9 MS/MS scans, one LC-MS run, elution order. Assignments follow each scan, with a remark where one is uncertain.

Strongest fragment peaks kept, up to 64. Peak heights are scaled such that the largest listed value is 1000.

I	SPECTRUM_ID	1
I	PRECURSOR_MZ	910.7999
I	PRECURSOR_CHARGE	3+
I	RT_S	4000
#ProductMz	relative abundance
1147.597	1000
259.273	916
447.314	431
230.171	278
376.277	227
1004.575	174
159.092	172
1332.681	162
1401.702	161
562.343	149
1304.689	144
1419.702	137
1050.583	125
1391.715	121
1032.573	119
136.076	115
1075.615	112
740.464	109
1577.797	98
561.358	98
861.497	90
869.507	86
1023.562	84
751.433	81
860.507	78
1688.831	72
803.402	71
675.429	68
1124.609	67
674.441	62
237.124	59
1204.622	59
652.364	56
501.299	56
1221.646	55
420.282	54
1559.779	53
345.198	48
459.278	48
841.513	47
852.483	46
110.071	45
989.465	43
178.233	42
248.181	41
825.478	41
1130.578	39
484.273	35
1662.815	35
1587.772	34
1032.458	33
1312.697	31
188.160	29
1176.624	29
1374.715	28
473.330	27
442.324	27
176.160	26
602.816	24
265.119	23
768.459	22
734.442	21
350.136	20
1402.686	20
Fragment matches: 136.076 Y immonium, 159.092 W immonium, 230.171 whole tag, 237.124 internal-TY-CO, 265.119 internal-TY, 345.198 b(1)+, 350.136 internal-YGE, 376.277 y(1)+, 447.314 y(2)+, 484.273 b(2)-NH3+, 501.299 b(2)+, 561.358 y(3)+, 602.816 b(9)++, 652.364 b(4)-NH3+, 674.441 y(4)+, 740.464 a(5)+, 751.433 b(5)-NH3+, 768.459 b(5)+, 803.402 b(12)++, 841.513 a(6)+, 852.483 b(6)-NH3+, 860.507 y(6)+, 869.507 b(6)+, 1004.575 a(7)+, 1023.562 y(7)+, 1032.573 b(7)+, 1124.609 y(8)+, 1130.578 b(8)-NH3+, 1147.597 b(8)+, 1176.624 a(9)+, 1204.622 b(9)+, 1304.689 a(10)+, 1332.681 b(10)+, 1391.715 a(11)+, 1401.702 b(11)-H2O+, 1402.686 b(11)-NH3+, 1419.702 b(11)+, 1587.772 b(12)-H2O+, 1688.831 b(13)-H2O+
Top hit: (+229.16)-DRPAVTYN(+0.98)GQSWTYGELNAK(+229.16) with an M+1 precursor (prob. 0.85)
Modified residues: a TMT 6/10/11-plex tag on the N-terminus, deamidation on N8 and a TMT 6/10/11-plex tag on K20

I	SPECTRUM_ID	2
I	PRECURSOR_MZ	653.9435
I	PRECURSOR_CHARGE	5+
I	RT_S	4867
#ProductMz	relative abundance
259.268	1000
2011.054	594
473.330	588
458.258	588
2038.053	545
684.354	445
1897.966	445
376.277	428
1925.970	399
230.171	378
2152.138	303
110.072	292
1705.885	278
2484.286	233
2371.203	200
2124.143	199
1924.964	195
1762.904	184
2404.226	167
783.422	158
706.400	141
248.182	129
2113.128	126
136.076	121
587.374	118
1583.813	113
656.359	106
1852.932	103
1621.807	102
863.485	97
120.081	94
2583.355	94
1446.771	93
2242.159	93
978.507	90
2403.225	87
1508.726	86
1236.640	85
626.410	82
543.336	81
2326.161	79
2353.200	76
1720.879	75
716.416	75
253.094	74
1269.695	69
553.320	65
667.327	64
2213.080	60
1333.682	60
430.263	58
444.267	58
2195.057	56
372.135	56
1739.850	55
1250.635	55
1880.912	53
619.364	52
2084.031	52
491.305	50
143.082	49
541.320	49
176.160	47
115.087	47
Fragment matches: none made
Top hit: unidentified

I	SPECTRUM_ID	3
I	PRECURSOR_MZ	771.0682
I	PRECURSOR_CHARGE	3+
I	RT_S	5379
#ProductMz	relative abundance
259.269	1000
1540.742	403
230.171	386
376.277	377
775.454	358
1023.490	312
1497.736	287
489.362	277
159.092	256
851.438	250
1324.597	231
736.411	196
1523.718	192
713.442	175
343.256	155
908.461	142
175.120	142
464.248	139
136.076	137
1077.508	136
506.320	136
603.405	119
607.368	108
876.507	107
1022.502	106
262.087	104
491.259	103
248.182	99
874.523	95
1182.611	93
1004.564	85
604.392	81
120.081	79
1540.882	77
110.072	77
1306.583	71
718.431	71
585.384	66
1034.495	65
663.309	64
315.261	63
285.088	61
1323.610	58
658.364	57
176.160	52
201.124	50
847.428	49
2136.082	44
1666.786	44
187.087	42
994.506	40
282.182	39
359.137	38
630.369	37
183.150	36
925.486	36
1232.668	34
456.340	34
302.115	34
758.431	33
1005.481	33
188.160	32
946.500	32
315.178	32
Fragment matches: 136.076 Y immonium, 159.092 W immonium, 230.171 whole tag, 302.115 internal-N(+0.98)W, 315.261 a(1)+, 343.256 b(1)+, 359.137 internal-GN(+0.98)W, 376.277 y(1)+, 489.362 y(2)+, 506.320 b(2)+, 604.392 y(3)+, 607.368 b(3)+, 718.431 y(4)+, 736.411 b(4)+, 758.431 y(5)-NH3+, 775.454 y(5)+, 851.438 b(5)+, 874.523 y(6)+, 908.461 b(6)+, 1005.481 b(7)-H2O+, 1023.490 b(7)+, 1306.583 b(9)-H2O+, 1324.597 b(9)+
Top hit: (+229.16)-LYTEDGN(+0.98)WDLVGNN(+0.98)LK(+229.16) (prob. 0.50); else (+229.16)-LYTEDGN(+0.98)WDLVGN(+0.98)NLK(+229.16) (prob. 0.45)
Localization is not certain.

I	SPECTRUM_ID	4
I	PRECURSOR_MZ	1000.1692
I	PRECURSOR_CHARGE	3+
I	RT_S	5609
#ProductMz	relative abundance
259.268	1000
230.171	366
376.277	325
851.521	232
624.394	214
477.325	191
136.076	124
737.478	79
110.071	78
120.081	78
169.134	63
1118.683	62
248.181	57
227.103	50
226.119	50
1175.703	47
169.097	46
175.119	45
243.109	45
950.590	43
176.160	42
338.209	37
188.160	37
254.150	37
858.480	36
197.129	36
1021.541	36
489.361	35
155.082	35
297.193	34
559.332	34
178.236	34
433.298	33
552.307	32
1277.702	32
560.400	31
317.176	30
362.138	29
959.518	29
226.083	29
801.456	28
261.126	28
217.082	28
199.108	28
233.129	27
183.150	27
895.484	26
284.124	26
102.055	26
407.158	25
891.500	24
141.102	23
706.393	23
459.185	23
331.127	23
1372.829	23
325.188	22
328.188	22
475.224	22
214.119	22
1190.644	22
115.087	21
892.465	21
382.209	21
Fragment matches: 102.055 E immonium, 120.081 F immonium, 136.076 Y immonium, 217.082 b(2)+, 226.119 internal-GPA, 230.171 whole tag, 254.150 internal-PVG, 325.188 internal-VGPA, 328.188 internal-DVI, 331.127 b(3)+, 362.138 internal-M(+15.99)VD, 376.277 y(1)+, 382.209 internal-PAVN, 407.158 internal-QYD, 459.185 b(4)+, 475.224 internal-DVIM(+15.99), 477.325 y(2)+, 624.394 y(3)+, 737.478 y(4)+, 801.456 y(13)++, 851.521 y(5)+, 950.590 y(6)+, 1118.683 y(8)+, 1175.703 y(9)+
Top hit: SENQYDVIM(+15.99)VDSTEPVGPAVNLFTK(+229.16) (prob. 0.99)
Modified residues: oxidation on M9 and a TMT 6/10/11-plex tag on K25

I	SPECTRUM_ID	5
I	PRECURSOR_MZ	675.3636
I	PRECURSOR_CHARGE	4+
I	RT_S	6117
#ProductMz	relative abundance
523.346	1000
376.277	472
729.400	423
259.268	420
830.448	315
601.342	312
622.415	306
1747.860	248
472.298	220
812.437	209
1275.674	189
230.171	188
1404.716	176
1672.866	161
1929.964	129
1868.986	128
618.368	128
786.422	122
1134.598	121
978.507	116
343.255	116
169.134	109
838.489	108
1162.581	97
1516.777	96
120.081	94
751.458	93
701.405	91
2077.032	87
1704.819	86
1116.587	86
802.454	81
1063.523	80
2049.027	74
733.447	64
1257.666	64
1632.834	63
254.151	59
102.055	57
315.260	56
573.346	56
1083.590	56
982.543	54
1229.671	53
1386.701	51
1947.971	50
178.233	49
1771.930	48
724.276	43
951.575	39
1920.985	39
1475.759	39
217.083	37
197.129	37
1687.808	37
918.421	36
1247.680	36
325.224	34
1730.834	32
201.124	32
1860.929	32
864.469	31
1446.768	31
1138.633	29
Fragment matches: 102.055 E immonium, 120.081 F immonium, 169.134 internal-PV-CO, 197.129 internal-PV, 201.124 internal-LS, 217.083 internal-SE, 230.171 whole tag, 254.151 internal-PVG, 315.260 a(1)+, 343.255 b(1)+, 376.277 y(1)+, 472.298 b(2)+, 523.346 y(2)+, 573.346 a(3)+, 601.342 b(3)+, 622.415 y(3)+, 701.405 a(4)+, 729.400 b(4)+, 733.447 y(4)-H2O+, 751.458 y(4)+, 802.454 a(5)+, 812.437 b(5)-H2O+, 830.448 b(5)+, 838.489 y(5)+, 951.575 y(6)+, 1083.590 b(8)+, 1446.768 b(11)+, 1516.777 y(11)+, 1632.834 b(13)+, 1672.866 y(13)+, 1730.834 b(14)-NH3+, 1747.860 b(14)+, 1771.930 y(14)+, 1868.986 y(15)+, 1929.964 b(16)-H2O+, 1947.971 b(16)+, 2049.027 a(17)+, 2077.032 b(17)+
Top hit: (+229.16)-IEEQTPVGVLEADDLSEVFK(+229.16) + a sodium ion in place of a proton (+21.982 Da) (site open) (prob. 0.90)

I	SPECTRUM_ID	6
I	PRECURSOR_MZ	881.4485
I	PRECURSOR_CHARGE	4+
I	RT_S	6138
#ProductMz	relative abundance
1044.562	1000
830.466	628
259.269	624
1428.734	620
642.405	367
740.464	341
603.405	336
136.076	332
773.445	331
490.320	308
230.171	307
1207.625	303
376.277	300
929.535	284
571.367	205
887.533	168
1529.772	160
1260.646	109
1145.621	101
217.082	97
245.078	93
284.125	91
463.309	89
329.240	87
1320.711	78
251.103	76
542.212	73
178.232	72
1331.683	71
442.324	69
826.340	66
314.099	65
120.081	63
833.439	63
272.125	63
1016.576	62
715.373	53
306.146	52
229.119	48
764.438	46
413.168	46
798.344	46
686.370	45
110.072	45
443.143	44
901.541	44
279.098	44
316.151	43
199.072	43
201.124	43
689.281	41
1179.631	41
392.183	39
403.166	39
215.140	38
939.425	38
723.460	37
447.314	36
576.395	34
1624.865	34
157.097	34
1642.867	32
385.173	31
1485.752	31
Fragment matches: 110.072 H immonium, 120.081 F immonium, 136.076 Y immonium, 157.097 internal-GV, 199.072 internal-ES-H2O, 201.124 internal-ID-CO, 215.140 internal-LT, 217.082 internal-ES, 229.119 internal-ID, 230.171 whole tag, 245.078 internal-DE, 251.103 internal-DY-CO, 272.125 internal-GVD, 279.098 internal-DY, 284.125 internal-PAD, 316.151 internal-SEV, 329.240 b(1)+, 376.277 y(1)+, 385.173 internal-TPAD, 392.183 internal-DYI, 403.166 internal-MGVD, 413.168 internal-PADE, 442.324 b(2)+, 490.320 y(2)+, 542.212 internal-PADEE, 571.367 b(3)+, 603.405 y(3)+, 642.405 b(4)+, 689.281 internal-PADEEF, 740.464 y(4)+, 773.445 b(5)+, 830.466 b(6)+, 887.533 y(5)+, 901.541 a(7)+, 929.535 b(7)+, 1016.576 y(6)+, 1044.562 b(8)+, 1145.621 y(7)+, 1179.631 a(9)+, 1207.625 b(9)+, 1260.646 y(8)+, 1320.711 b(10)+, 1331.683 y(9)+, 1428.734 y(10)+, 1529.772 y(11)+, 1624.865 y(12)-H2O+, 1642.867 y(12)+
Top hit: (+229.16)-VLEAMGVDYIDESEVLTPADEEFHLNK(+229.16) with an M+1 precursor (prob. 0.99)
Modified residues: a TMT 6/10/11-plex tag on the N-terminus and a TMT 6/10/11-plex tag on K27

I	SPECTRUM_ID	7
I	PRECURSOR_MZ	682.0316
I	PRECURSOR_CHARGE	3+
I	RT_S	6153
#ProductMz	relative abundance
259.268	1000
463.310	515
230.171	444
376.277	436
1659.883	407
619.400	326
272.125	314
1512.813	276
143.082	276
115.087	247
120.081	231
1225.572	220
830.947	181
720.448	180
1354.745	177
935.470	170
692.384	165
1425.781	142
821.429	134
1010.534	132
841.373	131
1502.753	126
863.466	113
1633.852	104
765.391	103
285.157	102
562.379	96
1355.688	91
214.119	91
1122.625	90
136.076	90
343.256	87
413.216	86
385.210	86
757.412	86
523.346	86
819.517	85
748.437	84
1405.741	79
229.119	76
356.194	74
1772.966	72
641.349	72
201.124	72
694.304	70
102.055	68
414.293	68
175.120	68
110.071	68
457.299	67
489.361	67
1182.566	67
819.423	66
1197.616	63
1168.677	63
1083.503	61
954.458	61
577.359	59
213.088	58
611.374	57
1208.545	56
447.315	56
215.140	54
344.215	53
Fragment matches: 102.055 E immonium, 120.081 F immonium, 136.076 Y immonium, 175.120 y(1)+, 230.171 whole tag, 343.256 b(1)+, 414.293 b(2)+, 577.359 b(3)+, 619.400 y(5)+, 692.384 b(4)+, 748.437 y(6)+, 821.429 b(5)+, 863.466 y(7)+, 935.470 b(6)+, 1010.534 y(8)+
Top hit: (+229.16)-LAYN(+0.98)ENVFDEAFILR (prob. 0.90)
Modified residues: a TMT 6/10/11-plex tag on the N-terminus and deamidation on N4

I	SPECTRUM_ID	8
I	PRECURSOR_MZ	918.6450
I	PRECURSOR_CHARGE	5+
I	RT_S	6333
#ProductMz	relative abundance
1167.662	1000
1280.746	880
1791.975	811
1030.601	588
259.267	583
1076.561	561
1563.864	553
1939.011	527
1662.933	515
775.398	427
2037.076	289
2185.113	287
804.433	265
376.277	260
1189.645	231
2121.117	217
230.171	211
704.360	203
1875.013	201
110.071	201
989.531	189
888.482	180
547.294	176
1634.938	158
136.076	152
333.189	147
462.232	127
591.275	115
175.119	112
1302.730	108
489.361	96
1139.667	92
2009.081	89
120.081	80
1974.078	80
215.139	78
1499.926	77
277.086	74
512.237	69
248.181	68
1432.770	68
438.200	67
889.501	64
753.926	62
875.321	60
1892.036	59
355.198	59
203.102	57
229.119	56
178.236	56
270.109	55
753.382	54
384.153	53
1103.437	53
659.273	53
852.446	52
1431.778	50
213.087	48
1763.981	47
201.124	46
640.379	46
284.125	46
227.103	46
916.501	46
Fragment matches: 110.071 H immonium, 120.081 F immonium, 136.076 Y immonium, 230.171 whole tag, 376.277 y(1)+, 489.361 y(2)+, 852.446 b(6)+
Top hit: (+229.16)-GYAFSPDHEM(+15.99)QREFESAFPYQETEDQLRSIHEIK(+229.16) (prob. 0.25); else (+229.16)-TMQYLYAN(+0.98)GDQHVFM(+15.99)DTSSYEQLELSATQIEEELK(+229.16) with an M+2 precursor (prob. 0.25)

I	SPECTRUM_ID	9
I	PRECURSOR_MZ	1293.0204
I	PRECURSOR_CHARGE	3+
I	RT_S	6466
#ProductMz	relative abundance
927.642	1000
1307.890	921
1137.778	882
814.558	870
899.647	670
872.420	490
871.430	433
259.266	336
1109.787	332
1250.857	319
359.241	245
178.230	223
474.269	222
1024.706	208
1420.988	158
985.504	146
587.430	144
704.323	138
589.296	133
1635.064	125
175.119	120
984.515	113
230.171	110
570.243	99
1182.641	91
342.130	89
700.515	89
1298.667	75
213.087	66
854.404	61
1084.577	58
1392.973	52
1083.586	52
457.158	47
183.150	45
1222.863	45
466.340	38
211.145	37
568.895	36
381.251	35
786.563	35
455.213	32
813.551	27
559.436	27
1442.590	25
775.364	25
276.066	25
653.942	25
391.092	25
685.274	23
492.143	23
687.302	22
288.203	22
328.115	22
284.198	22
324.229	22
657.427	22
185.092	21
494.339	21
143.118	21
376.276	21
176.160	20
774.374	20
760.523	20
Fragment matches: 175.119 y(1)+, 183.150 internal-IP-CO, 185.092 internal-DP-CO, 211.145 internal-IP, 213.087 internal-DP, 230.171 whole tag, 276.066 internal-C(+57.02)D, 284.198 internal-IIG, 288.203 y(2)+, 324.229 internal-IPI, 328.115 internal-DPD, 342.130 internal-PDE, 359.241 y(3)+, 381.251 internal-PIIG, 455.213 internal-PDEI, 457.158 internal-DPDE, 474.269 y(4)+, 494.339 internal-PIIGI, 559.436 a(1)+, 570.243 internal-PDEID, 587.430 b(1)+, 589.296 y(5)+, 687.302 y(6)-NH3+, 700.515 b(2)+, 704.323 y(6)+, 760.523 b(10)++, 775.364 y(7)+, 786.563 a(3)+, 814.558 b(3)+, 854.404 y(8)-H2O+, 872.420 y(8)+, 899.647 a(4)+, 927.642 b(4)+, 985.504 y(9)+, 1024.706 b(5)+, 1084.577 y(10)+, 1109.787 a(6)+, 1137.778 b(6)+, 1222.863 a(7)+, 1250.857 b(7)+, 1298.667 y(12)+, 1307.890 b(8)+, 1392.973 a(9)+, 1420.988 b(9)+, 1635.064 b(11)+
Top hit: (+229.16)-K(+229.16)LNIPIIGIVDTNC(+57.02)DPDEIDVVIPAN(+0.98)DDAIR (prob. 0.45); else (+229.16)-K(+229.16)LNIPIIGIVDTN(+0.98)C(+57.02)DPDEIDVVIPANDDAIR (prob. 0.25); else (+229.16)-K(+229.16)LNIPIIGIVDTNC(+57.02)DPDEIDVVIPANDDAIR with an M+1 precursor (prob. 0.10)

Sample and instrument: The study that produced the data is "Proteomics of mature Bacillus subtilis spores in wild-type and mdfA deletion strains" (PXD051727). Sample organism: Bacillus subtilis PY79. Conditions of this sample: strain: PY79; material: mature spores; extract: high pH reversed-phase peptide fraction; fraction: 3. The peptides come from proteins digested with trypsin. The instrument in this experiment was Orbitrap Fusion.